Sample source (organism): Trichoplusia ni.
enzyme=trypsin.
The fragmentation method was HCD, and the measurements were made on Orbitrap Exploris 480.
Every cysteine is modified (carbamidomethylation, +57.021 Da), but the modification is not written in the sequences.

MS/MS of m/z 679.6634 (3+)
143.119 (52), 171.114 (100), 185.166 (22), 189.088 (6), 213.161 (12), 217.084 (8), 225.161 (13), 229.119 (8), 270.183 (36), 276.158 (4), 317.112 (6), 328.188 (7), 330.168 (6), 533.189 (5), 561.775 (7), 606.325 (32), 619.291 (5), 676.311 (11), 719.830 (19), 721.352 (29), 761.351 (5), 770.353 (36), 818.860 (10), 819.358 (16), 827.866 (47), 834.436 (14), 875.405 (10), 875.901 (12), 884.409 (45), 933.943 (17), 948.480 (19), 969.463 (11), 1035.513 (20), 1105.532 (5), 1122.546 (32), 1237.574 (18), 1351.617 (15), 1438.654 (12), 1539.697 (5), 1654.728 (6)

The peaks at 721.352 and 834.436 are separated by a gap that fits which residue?
Observed 113.084, residue mass 113.084, matched to leucine or isoleucine (L/I).

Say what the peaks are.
{"276.158": "y2 +EK", "606.325": "y5 +SSR", "721.352": "y6 +D", "834.436": "y7 +L", "948.480": "y8 +N", "1035.513": "y9 +S", "1122.546": "y10 +S", "561.775": "y10^2", "1237.574": "y11 +D", "619.291": "y11^2", "1351.617": "y12 +N", "676.311": "y12^2", "1438.654": "y13 +S", "719.830": "y13^2", "1539.697": "y14 +T", "770.353": "y14^2", "1654.728": "y15 +D", "827.866": "y15^2", "884.409": "y16^2 +L", "933.943": "y17^2 +V", "969.463": "y18^2 +A", "171.114": "b2 +VA", "270.183": "b3 +V", "761.351": "y14-H2O^2", "818.860": "y15-H2O^2", "819.358": "y15-NH3^2", "875.405": "y16-H2O^2", "875.901": "y16-NH3^2", "143.119": "a2", "185.166": "internal VL-CO", "189.088": "internal TS", "213.161": "internal VL", "217.084": "internal DT", "229.119": "internal LD", "317.112": "internal SND", "328.188": "internal VLD", "330.168": "internal LDT"}

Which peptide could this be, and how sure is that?
VAVLDTSNDSSNLDSSREK
ID confidence: near certain, 99%